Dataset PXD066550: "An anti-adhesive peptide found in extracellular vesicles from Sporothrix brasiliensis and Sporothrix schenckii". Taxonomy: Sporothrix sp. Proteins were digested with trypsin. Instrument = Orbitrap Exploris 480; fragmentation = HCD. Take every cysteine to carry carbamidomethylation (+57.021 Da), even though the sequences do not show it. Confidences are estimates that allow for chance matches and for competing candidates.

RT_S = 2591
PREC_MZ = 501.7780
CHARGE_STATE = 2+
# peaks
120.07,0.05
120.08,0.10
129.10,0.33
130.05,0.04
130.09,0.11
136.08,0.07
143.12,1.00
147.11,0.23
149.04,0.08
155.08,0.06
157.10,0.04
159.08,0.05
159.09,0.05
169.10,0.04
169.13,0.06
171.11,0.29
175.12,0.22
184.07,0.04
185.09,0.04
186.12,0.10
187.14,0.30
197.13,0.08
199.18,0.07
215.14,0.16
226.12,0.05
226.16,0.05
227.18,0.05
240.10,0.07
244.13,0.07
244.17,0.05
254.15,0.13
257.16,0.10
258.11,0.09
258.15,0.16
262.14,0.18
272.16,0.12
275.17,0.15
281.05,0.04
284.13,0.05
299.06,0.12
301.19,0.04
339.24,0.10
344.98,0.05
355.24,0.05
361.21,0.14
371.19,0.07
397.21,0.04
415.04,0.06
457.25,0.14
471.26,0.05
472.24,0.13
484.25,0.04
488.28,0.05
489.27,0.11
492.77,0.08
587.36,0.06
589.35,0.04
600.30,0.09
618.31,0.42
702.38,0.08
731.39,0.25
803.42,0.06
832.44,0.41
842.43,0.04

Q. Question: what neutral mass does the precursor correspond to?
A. 1001.541 Da, where the mass equals 2 times (m/z − 1.00728).

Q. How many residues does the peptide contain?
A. 9 amino acid residues.

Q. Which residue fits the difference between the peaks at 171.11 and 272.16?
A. The spacing of 101.05 matches threonine (T), whose residue mass is 101.05.

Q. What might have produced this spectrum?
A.
1. GLTLEQVDK 99%

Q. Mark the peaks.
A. 147.11 y1 +K; 262.14 y2 +D; 361.21 y3 +V; 489.27 y4 +Q; 618.31 y5 +E; 731.39 y6 +L; 832.44 y7 +T; 171.11 b2 +GL; 272.16 b3 +T; 129.10 y1-H2O; 130.09 y1-NH3; 244.13 y2-H2O; 471.26 y4-H2O; 472.24 y4-NH3; 600.30 y5-H2O; 254.15 b3-H2O; 143.12 a2; 244.17 a3; 492.77 prec-H2O^2; 187.14 internal LT-CO; 197.13 internal LT-H2O; 215.14 internal LT; 240.10 internal EQ-H2O; 258.11 internal EQ; 371.19 internal LEQ

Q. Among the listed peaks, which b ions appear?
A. b2 and b3.

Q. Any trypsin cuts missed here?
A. Count: 0.

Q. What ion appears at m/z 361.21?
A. m/z 361.21 = y3; the last 3 residues (VDK), charge 1+.

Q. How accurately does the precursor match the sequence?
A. Theory gives m/z 501.7769; the error is then +2.1 ppm.